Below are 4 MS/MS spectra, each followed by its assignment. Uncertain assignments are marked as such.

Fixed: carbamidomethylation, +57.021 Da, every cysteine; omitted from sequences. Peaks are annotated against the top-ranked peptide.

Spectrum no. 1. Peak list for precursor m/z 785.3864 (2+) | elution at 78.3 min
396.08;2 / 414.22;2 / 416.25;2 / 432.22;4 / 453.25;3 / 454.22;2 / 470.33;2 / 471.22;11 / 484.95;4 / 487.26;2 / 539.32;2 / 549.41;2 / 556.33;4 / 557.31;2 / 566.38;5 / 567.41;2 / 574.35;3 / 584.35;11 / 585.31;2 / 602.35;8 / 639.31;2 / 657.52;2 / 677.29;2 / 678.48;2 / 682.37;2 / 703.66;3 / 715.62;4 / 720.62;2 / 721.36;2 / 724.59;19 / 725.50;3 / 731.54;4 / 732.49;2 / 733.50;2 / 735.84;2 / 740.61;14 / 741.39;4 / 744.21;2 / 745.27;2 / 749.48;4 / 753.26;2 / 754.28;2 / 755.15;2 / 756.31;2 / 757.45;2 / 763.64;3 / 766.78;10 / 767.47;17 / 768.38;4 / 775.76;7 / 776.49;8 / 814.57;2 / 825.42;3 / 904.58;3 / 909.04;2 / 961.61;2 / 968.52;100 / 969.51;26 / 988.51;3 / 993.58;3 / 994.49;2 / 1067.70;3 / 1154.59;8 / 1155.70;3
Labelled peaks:
968.52  y(10)
969.51  y(10) 13C
584.35  b(7)-H2O
602.35  b(7)
776.49  p-H2O²⁺
1154.59  y(12)
432.22  y(4)
574.35  a(7)
1067.70  y(11)
1155.70  y(12) 13C
416.25  b(5)
414.22  y(4)-H2O
Best hit: STGGISVPGPMGPSGP(ox)R (long shot); alternatively STGGISVPGPM(ox)GPSGPR (long shot); alternatively STGGISVP(ox)GPMGPSGPR (long shot)
The fragments leave the site open.
Measured neutral mass: 1568.758 Da

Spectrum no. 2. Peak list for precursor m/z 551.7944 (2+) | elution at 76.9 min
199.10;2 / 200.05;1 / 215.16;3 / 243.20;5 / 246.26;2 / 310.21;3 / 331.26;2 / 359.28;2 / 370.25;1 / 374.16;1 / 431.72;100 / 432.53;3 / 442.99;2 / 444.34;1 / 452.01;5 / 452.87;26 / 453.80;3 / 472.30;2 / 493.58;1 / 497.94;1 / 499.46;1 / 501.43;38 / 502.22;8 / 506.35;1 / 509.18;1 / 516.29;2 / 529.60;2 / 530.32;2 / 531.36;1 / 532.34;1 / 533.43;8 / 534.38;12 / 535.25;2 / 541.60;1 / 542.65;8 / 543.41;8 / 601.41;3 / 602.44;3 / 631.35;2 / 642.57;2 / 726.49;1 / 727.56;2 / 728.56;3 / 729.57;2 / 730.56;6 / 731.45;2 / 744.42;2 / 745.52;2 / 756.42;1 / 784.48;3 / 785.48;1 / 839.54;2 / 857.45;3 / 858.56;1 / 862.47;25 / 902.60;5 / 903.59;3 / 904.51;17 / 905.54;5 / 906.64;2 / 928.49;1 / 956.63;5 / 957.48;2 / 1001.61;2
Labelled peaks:
501.43  y(8)²⁺
452.87  y(7)²⁺
904.51  y(7)
542.65  p-H2O²⁺
905.54  y(7) 13C
956.63  b(8)
601.41  y(5)
857.45  b(7)
359.28  y(3)
472.30  y(4)
331.26  a(3)
631.35  b(5)
957.48  b(8) 13C
858.56  b(7) 13C
Best hit: TPCE(me)EILVK (very likely)
Measured neutral mass: 1101.574 Da

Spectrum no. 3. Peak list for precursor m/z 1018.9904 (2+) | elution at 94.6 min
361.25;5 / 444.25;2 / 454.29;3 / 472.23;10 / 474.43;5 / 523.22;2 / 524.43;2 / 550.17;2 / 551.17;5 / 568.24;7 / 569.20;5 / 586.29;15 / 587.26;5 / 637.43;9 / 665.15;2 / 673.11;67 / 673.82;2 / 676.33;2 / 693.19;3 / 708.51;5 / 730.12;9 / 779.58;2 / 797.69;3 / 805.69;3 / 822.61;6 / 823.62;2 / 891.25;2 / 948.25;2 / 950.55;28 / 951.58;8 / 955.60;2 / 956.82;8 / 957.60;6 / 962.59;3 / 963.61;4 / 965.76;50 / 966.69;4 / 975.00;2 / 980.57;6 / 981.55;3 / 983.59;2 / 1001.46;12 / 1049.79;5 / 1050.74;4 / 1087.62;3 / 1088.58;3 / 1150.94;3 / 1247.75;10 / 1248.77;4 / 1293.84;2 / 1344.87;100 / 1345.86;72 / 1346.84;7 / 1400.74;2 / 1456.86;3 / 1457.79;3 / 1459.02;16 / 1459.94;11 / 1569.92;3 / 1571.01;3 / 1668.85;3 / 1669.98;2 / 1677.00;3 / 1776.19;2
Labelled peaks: nothing assigned
Best hit: not identified
Measured neutral mass: 2035.966 Da

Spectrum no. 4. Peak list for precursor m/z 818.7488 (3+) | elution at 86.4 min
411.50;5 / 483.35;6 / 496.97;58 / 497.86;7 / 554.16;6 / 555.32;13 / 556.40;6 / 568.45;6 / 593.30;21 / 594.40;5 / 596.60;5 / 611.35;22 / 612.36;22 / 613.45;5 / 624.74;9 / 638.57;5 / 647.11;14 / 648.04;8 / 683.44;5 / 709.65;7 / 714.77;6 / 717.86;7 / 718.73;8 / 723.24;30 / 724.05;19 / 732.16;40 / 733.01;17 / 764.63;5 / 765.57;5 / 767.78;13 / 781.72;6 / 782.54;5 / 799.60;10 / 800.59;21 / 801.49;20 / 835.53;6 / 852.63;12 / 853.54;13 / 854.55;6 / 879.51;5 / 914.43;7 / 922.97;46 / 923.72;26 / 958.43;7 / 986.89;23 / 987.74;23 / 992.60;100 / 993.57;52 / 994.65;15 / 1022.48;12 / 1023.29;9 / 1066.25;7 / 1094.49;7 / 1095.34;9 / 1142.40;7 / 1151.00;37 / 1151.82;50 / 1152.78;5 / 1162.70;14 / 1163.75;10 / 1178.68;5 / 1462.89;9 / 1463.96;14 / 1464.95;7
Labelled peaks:
992.60  y(10)
496.97  y(10)²⁺
993.57  y(10) 13C
922.97  y(19)²⁺
732.16  b(17)²⁺
1151.00  y(25)²⁺
986.89  y(21)²⁺
612.36  y(6)
611.35  b(8)
593.30  b(8)-H2O
1162.70  y(12)
647.11  b(15)²⁺
767.78  y(25)³⁺
555.32  y(5)
1022.48  y(22)²⁺
1163.75  y(12) 13C
1462.89  b(17)
483.35  b(6)
781.72  y(16)²⁺
556.40  y(5) 13C
879.51  y(9)
613.45  y(6) 13C
1178.68  b(14)
Best hit: GPP(ox)GSAGAPGKDGLNGLP(ox)GPIGP(ox)P(ox)GPR (long shot); alternatively GPP(ox)GSAGAPGKDGLNGLP(ox)GPIGPP(ox)GP(ox)R (long shot)
The fragments leave the site open.
Measured neutral mass: 2453.225 Da

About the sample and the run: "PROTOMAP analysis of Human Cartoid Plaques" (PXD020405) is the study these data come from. Sample from Homo sapiens. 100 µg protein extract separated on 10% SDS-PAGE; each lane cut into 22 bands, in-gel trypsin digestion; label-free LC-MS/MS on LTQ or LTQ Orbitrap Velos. The digest was prepared with trypsin. Which fragmentation method? CID. The fragment scans are low resolution (about ±0.5 m/z).